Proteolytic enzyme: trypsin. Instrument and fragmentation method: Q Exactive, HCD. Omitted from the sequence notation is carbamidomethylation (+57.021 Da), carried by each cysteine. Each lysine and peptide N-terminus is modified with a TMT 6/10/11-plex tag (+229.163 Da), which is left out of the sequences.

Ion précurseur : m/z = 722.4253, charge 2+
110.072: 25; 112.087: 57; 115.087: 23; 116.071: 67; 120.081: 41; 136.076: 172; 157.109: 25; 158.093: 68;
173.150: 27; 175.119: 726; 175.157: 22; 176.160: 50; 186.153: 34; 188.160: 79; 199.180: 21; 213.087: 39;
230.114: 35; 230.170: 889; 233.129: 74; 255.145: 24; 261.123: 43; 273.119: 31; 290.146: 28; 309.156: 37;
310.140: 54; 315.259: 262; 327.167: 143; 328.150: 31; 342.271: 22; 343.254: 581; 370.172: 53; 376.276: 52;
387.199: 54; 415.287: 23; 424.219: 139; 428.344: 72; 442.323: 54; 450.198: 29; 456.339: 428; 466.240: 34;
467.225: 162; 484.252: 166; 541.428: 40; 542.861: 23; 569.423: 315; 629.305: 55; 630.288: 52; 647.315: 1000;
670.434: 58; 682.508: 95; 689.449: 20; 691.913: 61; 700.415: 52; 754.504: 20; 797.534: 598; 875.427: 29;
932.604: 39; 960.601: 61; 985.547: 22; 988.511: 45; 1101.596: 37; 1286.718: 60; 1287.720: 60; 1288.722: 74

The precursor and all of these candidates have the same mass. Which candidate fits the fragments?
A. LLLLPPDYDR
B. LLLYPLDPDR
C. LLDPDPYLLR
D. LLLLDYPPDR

D fits best. Matched b and y ions stand at 9 for A, 9 for B, 5 for C and 14 for D.

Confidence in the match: 0.99
Fragment annotation:
ion	m/z
Imm-R-NH3	112.087
Imm-Y	136.076
y1-H2O	157.109
y1-NH3	158.093
y1	175.119
PD internal	213.087
tag ion	230.170
YP-CO internal	233.129
YP internal	261.123
y2-NH3	273.119
y2	290.146
PPD internal	310.140
a1	315.259
b1	343.254
y3-NH3	370.172
y3	387.199
a2	428.344
b2	456.339
y4-H2O	466.240
y4-NH3	467.225
y4	484.252
a3	541.428
b3	569.423
y5-H2O	629.305
y5-NH3	630.288
y5	647.315
b4	682.508
b5	797.534
y7	875.427
a6	932.604
b6	960.601
y8	988.511
y9	1101.596